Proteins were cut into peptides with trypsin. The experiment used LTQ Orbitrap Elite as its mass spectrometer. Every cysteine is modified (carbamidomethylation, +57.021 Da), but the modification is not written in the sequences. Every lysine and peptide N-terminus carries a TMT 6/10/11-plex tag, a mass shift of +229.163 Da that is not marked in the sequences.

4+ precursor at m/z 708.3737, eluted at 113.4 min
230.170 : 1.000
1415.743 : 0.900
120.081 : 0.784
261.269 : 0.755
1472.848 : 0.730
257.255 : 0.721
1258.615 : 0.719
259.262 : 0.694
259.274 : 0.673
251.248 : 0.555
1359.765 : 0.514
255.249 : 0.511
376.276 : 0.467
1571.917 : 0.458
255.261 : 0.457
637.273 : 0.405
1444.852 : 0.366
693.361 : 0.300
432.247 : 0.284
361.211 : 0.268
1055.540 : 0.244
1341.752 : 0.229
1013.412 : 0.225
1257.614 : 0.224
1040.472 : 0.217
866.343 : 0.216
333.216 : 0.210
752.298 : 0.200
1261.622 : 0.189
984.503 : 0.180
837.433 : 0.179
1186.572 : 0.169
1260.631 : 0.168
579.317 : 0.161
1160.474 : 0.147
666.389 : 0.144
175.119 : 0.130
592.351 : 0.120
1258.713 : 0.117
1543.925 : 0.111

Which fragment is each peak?
175.119 y1 +R; 637.273 y6; 752.298 y7 +D; 866.343 y8 +N; 1013.412 y9 +F; 1160.474 y10 +F; 1258.713 b7; 1359.765 b8 +T; 1472.848 b9 +L; 1571.917 b10 +V; 1341.752 b8-H2O; 1444.852 a9; 1543.925 a10; 120.081 imm(F); 230.170 whole tag

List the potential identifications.
1. RKPSDESTLVVFFNDGSCSAR (0.99)

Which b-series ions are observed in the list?
b7, b8, b9 and b10.

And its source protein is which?
Protein XRP2 (MGAL_10B071115, A0A8B6DNU6), residues 230 to 250.

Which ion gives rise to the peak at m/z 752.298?
m/z 752.298 = y7; the last 7 residues (DGSCSAR), charge 1+.